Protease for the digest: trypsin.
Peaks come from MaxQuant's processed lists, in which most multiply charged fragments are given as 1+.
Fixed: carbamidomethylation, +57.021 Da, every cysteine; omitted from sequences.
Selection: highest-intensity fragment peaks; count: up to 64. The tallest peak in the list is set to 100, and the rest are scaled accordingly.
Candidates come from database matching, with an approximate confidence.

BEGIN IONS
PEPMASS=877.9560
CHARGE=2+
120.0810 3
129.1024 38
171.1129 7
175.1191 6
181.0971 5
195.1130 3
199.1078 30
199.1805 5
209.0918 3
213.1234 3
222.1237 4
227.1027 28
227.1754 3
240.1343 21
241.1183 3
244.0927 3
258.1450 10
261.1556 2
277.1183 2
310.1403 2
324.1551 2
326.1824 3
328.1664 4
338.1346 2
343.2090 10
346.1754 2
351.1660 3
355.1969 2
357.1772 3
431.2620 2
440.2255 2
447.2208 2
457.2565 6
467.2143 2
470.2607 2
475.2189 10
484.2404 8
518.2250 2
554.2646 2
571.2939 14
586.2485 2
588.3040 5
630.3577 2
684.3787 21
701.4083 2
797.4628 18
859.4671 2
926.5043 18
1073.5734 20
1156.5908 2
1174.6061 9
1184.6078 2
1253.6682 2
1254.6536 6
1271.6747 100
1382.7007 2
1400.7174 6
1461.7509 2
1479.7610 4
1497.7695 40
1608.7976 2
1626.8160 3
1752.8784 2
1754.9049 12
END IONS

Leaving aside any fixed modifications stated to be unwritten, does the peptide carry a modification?
No, none.

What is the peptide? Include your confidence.
KEPEPTFEILNNPAR
Match confidence: very strong, 99%

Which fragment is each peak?
1271.67 -> y11; 1497.77 -> y13; 199.11 -> internal PT; 227.10 -> internal EP; 684.38 -> y6; 240.13 -> b2-H2O; 1073.57 -> y9; 797.46 -> y7; 926.50 -> y8; 571.29 -> y5; 1754.90 -> p; 475.22 -> internal EPTF; 258.15 -> b2; 343.21 -> y3; 484.24 -> b4; 171.11 -> internal PT-CO; 175.12 -> y1; 457.26 -> y4; 1254.65 -> y11-NH3; 1400.72 -> y12; 588.30 -> internal PTFEI; 181.10 -> internal PT-H2O; 199.18 -> internal IL-CO; 328.17 -> internal PTF-H2O; 1479.76 -> y13-H2O; 209.09 -> internal EP-H2O; 1626.82 -> y14; 227.18 -> internal IL; 120.08 -> Imm-F; 241.12 -> b2-NH3; 326.18 -> y3-NH3; 554.26 -> y5-NH3; 277.12 -> internal FE; 1382.70 -> y12-H2O; 324.16 -> internal PEP; 467.21 -> b4-NH3; 346.18 -> internal PTF; 440.23 -> y4-NH3; 355.20 -> b3; 1608.80 -> y14-H2O; 1253.67 -> y11-H2O; 470.26 -> internal EILN